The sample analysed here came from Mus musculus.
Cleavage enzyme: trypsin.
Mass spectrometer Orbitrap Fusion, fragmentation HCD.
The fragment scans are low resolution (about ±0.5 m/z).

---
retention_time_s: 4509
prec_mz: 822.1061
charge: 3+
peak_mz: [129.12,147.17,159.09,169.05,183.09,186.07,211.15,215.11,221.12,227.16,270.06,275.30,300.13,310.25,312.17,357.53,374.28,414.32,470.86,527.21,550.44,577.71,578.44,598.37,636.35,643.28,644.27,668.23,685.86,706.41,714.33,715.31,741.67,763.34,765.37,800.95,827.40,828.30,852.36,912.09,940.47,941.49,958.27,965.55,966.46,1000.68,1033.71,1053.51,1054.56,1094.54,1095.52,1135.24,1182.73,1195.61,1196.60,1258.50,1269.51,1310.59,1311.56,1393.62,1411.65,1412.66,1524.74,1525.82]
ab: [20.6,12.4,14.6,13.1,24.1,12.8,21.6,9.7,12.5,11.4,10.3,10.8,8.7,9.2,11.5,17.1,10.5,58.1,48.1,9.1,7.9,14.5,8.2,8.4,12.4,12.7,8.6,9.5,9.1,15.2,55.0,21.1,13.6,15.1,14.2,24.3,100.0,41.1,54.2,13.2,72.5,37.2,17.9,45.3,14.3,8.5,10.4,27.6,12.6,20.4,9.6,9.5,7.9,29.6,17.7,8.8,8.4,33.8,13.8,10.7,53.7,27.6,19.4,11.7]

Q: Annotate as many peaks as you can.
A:
147.17,y1
275.30,y2
374.28,y3
636.35,y5
765.37,y6
852.36,y7
965.55,y8
1094.54,y9
1195.61,y10
598.37,y10++
1310.59,y11
1411.65,y12
706.41,y12++
1524.74,y13
763.34,y13++
643.28,b5
714.33,b6
827.40,b7
414.32,b7++
940.47,b8
470.86,b8++
1053.51,b9
527.21,b9++
577.71,b10++
1269.51,b11
685.86,b12++
1393.62,y12-H2O
715.31,b6 isotope
828.30,b7 isotope
941.49,b8 isotope
966.46,y8 isotope
1054.56,b9 isotope
1196.60,y10 isotope
1311.56,y11 isotope
1412.66,y12 isotope
1525.82,y13 isotope

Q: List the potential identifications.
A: RM(ox)EPIAIIITDTEISEFDVKK
How sure: confident
Other contenders: none in contention

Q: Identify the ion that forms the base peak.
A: m/z 827.40 is due to b7, that is, the first 7 residues (RMEPIAI), charge 1+.